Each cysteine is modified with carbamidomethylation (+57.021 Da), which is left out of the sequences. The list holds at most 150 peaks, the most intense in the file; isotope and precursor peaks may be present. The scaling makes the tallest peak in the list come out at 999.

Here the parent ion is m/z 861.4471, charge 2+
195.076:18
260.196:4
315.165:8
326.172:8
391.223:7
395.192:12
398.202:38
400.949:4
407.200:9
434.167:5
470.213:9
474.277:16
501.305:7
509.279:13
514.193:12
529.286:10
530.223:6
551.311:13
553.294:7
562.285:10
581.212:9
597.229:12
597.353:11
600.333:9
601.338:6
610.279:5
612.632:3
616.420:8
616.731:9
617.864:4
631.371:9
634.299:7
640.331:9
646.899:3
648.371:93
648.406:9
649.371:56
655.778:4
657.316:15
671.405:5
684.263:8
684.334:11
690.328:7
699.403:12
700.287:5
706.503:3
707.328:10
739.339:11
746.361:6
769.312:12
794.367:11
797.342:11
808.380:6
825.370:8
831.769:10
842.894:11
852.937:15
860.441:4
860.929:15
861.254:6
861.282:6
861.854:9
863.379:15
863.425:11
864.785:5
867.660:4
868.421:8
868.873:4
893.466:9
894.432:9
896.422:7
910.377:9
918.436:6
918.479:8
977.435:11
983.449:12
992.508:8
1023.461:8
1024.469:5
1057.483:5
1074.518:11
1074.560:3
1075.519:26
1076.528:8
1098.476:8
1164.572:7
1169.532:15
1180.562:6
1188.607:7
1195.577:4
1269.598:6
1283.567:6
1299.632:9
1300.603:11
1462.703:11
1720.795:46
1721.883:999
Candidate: KGETIAVMEDPQYIK
Confidence: 0.90
Matched intensity: 65%
Backbone bonds with an ion: 7 of 14
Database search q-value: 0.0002
Protein match: Membrane fusion protein, cobalt-zinc-cadmium efflux system (SAMN05444388_1254, A0A1M6Y228)
Location: 111-125
Organism: Flavobacterium johnsoniae
Order not shown by the fragments: K1-E3, T4-A6, M8-D10, I14-K15
Assignments: 1721.88 parent, 648.37 y5, 649.37 y5 M+1, 398.20 b4-H2O, 852.94 parent-NH3++, 551.31 y4, 699.40 b7, 1074.52 b10, 1462.70 b13, 1299.63 b12, 600.33 b6, 1023.46 y8, 315.17 b3, 601.34 b6 M+1, 746.36 y6-NH3, 671.41 a7, 1024.47 y8 M+1, 1057.48 b10-NH3, 260.20 y2

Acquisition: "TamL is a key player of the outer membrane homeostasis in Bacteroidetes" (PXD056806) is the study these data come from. Sample organism: Flavobacterium johnsoniae. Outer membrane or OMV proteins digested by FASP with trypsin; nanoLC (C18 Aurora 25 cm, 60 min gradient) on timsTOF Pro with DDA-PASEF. Conditions of this sample: medium: CYE medium. Proteins were cut into peptides with trypsin. MS instrument: timsTOF Pro.